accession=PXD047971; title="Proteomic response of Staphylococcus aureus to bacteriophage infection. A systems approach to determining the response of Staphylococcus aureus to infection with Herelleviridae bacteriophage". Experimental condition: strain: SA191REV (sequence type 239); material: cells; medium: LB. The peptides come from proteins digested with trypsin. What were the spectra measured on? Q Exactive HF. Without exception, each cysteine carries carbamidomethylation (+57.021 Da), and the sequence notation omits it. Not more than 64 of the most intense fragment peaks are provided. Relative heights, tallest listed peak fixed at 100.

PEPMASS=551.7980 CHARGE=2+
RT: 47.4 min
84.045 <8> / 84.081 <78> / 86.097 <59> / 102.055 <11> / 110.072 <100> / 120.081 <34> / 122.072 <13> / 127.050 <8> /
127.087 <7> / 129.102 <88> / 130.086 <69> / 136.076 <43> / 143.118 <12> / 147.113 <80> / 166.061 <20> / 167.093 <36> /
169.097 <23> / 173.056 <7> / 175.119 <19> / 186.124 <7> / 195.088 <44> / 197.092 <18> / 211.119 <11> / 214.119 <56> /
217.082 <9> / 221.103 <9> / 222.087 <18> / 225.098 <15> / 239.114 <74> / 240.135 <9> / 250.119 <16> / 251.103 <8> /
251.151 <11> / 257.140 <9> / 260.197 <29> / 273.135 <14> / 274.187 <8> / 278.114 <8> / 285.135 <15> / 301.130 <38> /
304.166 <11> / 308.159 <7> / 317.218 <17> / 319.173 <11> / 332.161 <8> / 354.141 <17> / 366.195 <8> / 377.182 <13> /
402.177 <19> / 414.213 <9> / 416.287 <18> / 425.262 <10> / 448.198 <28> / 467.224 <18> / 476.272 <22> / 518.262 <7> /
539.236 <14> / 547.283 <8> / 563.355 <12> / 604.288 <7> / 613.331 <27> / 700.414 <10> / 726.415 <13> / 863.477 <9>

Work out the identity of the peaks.
  147.113 y1 +K
  260.197 y2 +I
  476.272 y4 +SE
  613.331 y5 +H
  726.415 y6 +L
  214.119 b2 +VN
  377.182 b3 +Y
  129.102 y1-H2O
  130.086 y1-NH3
  197.092 b2-NH3
  186.124 a2
  354.141 internal-HSE
  414.213 internal-YLH
  467.224 internal-LHSE
  84.045 imm(E-H2O)
  84.081 imm(K-NH3)
  86.097 imm(L/I)
  102.055 imm(E)
  110.072 imm(H)
  136.076 imm(Y)

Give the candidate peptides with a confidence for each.
#1 VNYLHSEIK [0.95]

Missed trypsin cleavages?
Missed cleavages: none.

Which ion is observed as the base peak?
m/z 110.072 is labelled imm(H), which refers to the immonium ion of histidine.

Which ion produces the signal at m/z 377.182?
The signal at m/z 377.182 is annotated b3: the first 3 residues (VNY), charge 1+.

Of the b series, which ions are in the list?
b2 and b3.